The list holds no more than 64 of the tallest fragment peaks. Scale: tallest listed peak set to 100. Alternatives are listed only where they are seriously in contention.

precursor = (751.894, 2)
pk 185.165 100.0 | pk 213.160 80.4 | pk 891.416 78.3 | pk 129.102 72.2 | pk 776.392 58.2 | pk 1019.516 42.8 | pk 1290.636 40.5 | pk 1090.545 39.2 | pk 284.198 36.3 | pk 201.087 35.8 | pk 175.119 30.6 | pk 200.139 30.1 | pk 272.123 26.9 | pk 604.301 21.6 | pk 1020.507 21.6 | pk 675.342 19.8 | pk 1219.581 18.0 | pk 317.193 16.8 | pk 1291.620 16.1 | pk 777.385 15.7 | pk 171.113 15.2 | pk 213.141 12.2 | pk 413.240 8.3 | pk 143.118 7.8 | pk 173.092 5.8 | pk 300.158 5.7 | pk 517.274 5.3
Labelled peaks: {"175.119": "y1", "317.193": "y3", "517.274": "y5", "604.301": "y6", "675.342": "y7", "776.392": "y8", "891.416": "y9", "1019.516": "y10", "1090.545": "y11", "1219.581": "y12", "1290.636": "y13", "213.160": "b2", "284.198": "b3", "413.240": "b4", "185.165": "a2", "143.118": "internal VA-CO", "171.113": "internal VA", "173.092": "internal TA", "200.139": "internal AK", "201.087": "internal AE", "272.123": "internal AEA", "300.158": "internal VAE"}
Putative peptide: IVAEAKDTASAEAAR (confident, 99%)
Molecular formula: C62H107N19O24
Matched intensity: 84%
Observed mass: 1501.773 Da

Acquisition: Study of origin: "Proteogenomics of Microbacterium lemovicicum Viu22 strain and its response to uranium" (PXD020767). organism=Microbacterium sp. LEw-1055. Sample details: strain: Viu22. Proteins were digested with trypsin. Spectrometer: Q Exactive HF.